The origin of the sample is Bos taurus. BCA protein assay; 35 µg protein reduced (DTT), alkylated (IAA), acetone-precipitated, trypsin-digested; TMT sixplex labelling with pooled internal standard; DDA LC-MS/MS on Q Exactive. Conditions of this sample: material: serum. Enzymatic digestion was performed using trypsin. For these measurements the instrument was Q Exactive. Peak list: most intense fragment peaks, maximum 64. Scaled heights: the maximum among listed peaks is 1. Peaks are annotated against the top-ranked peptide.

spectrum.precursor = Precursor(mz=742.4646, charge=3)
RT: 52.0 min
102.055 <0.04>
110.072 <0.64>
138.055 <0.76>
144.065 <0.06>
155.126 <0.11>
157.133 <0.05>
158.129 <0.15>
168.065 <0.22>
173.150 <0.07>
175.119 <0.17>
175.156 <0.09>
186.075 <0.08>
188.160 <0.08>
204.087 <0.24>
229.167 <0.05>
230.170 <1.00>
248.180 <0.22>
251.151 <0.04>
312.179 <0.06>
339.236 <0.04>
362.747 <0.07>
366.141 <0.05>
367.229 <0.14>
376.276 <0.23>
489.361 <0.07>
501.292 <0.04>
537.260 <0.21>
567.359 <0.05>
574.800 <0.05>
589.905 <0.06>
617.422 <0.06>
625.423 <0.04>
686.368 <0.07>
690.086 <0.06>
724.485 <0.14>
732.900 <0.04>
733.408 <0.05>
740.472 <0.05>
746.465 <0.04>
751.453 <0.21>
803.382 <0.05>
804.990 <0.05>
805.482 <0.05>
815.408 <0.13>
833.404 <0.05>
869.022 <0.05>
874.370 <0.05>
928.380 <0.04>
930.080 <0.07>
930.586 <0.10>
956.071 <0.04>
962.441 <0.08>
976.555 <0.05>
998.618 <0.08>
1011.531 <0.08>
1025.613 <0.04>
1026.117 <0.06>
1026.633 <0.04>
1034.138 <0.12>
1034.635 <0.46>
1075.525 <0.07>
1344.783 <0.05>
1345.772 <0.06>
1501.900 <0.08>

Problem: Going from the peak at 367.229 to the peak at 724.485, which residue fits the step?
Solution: The difference is 357.256, which corresponds to lysine (K) with a TMT 6/10/11-plex tag, residue mass 357.258.

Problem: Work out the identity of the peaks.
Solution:
mz,ion
102.055,E immonium
110.072,H immonium
230.170,tag ion
339.236,a1
362.747,b2(2+)
367.229,b1
376.276,y1
489.361,y2
589.905,b4(2+)
617.422,y3
625.423,b5(2+)
724.485,b2
740.472,b7(2+)
746.465,y4
751.453,y9(2+)
804.990,b8(2+)
869.022,b9(2+)
930.080,y10(2+)
930.586,y10(2+) isotope
976.555,y6
1501.900,y9

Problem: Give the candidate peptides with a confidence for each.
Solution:
1. (+229.16)-HK(+229.16)PK(+229.16)ATEEQLK(+229.16): 99%
Probable co-eluting peptide: (+229.16)-DGVGQEPVHLESPAHEHR/3 at m/z 741.71, with y1 175.119, y2 312.179, b3 501.292, b5 686.368, b6 815.408, y7 833.404, y8 962.441, b8 1011.531, y9 1075.525